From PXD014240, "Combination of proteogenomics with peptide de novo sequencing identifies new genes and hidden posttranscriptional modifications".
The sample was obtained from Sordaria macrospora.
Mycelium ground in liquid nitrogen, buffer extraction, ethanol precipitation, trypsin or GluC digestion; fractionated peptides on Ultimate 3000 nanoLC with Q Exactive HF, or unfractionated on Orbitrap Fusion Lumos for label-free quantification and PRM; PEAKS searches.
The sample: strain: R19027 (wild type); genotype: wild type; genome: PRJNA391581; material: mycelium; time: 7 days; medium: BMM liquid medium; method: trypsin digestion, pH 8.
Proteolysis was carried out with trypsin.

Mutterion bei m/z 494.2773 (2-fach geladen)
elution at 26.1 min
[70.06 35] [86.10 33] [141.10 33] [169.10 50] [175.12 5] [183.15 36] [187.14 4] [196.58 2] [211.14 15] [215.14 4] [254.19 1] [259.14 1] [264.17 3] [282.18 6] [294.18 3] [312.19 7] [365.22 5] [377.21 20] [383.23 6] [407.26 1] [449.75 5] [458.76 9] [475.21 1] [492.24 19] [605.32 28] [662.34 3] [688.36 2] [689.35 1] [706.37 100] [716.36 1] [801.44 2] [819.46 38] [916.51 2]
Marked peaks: 175.12 [y1]; 377.21 [y3]; 492.24 [y4]; 605.32 [y5]; 706.37 [y6]; 819.46 [y7]; 916.51 [y8]; 458.76 [y8++]; 169.10 [b2]; 282.18 [b3]; 383.23 [b4]; 259.14 [y2-NH3]; 475.21 [y4-NH3]; 688.36 [y6-H2O]; 689.35 [y6-NH3]; 801.44 [y7-H2O]; 449.75 [y8-H2O++]; 264.17 [b3-H2O]; 365.22 [b4-H2O]; 141.10 [a2]; 254.19 [a3]; 183.15 [PI-CO internal]; 187.14 [IT-CO internal]; 211.14 [PI internal]; 215.14 [IT internal]; 294.18 [PIT-H2O internal]; 312.19 [PIT internal]; 70.06 [immonium P]; 86.10 [immonium L/I]
Putative IDs:
1) APITIDTTR 99%
Molecular formula: C42H74N12O15; Calculated mass: 986.5397 Da; Precursor error: +0.4 ppm; Intensity explained: 98%; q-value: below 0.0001; Source protein: Uncharacterized protein (SMACR_03796, A0A8S9A4V9); Location: 10-18; Taxon: Sordaria macrospora; Neutral mass: 986.540 Da